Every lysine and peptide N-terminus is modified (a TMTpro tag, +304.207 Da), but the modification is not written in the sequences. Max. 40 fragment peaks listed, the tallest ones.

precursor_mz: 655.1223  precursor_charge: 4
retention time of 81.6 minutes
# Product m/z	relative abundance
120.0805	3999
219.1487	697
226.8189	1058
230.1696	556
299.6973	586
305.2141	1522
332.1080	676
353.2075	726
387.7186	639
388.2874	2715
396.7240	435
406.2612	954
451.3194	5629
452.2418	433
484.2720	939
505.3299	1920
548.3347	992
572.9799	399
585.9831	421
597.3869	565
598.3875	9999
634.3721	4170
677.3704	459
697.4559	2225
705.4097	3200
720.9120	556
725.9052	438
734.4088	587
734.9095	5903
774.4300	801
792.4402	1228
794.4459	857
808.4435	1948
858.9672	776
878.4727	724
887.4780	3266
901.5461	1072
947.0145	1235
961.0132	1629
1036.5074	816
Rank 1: TVEASEDKFTGFVFK
Estimated probability: 99%
Also possible: none found
Mods: only the fixed ones | Theoretical neutral mass: 2616.4621 Da | Error: -0.8 ppm | Bonds covered: 13 of 14 | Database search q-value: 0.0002 | Precursor neutral mass: 2616.460 Da
Labelled peaks:
m/z 120.0805: F immonium
m/z 299.6973: y2++
m/z 305.2141: cleaved tag
m/z 332.1080: internal-SED
m/z 406.2612: b1
m/z 451.3194: y1
m/z 505.3299: b2
m/z 548.3347: internal-DK
m/z 598.3875: y2
m/z 634.3721: b3
m/z 697.4559: y3
m/z 705.4097: b4
m/z 725.9052: b8-H2O++
m/z 734.9095: b8++
m/z 774.4300: b5-H2O
m/z 792.4402: b5
m/z 808.4435: b9++
m/z 858.9672: b10++
m/z 878.4727: b11-H2O++
m/z 887.4780: b11++
m/z 901.5461: y5
m/z 961.0132: b12++
m/z 1036.5074: b7

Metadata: The protease used was trypsin. MS/MS acquired on Orbitrap Fusion Lumos.